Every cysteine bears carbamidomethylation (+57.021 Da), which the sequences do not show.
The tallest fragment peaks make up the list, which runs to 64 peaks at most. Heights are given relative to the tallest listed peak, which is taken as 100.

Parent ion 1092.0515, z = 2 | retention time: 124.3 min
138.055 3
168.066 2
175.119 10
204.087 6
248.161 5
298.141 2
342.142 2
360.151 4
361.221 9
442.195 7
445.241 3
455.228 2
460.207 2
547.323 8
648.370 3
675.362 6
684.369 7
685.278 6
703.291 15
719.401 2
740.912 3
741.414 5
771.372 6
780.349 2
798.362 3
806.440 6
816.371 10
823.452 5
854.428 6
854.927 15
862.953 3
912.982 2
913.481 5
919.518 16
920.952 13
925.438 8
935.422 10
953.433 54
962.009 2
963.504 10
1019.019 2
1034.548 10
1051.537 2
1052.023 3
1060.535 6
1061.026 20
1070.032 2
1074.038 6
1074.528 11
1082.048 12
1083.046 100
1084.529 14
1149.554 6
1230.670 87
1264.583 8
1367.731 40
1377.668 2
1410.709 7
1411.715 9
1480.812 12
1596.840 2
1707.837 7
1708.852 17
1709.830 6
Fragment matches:
175.119,y1
361.221,y3
547.323,y5
648.370,y6
719.401,y7
806.440,y8
919.518,y9
1034.548,y10
1230.670,y12
1367.731,y13
684.369,y13²⁺
1480.812,y14
740.912,y14²⁺
912.982,y17²⁺
963.504,y18²⁺
460.207,b4
703.291,b6
816.371,b7
953.433,b8
1149.554,b10
1264.583,b11
1377.668,b12
675.362,y13-H2O²⁺
1019.019,y19-NH3²⁺
442.195,b4-H2O
685.278,b6-H2O
798.362,b7-H2O
935.422,b8-H2O
925.438,a8
1083.046,parent-H2O²⁺
Peptide call: EQTTQDIHPVDLSATSVSVR, 0.99
Mods: none
Calculated monoisotopic mass: 2182.0866 Da
From protein: Centrosomal protein of 192 kDa (CEP192, Q8TEP8)
Protein positions: 816-835
Precursor neutral mass: 2182.088 Da

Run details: The sample was obtained from Homo sapiens. Conditions of this sample: material: cells; strain: 143B.TK- and its rho0 derivative (mixed); method: SILAC labelling, Q Exactive; silac mix: rho0 cells versus parental 143B.TK- cells. Digested with trypsin. For these spectra the fragmentation method was HCD.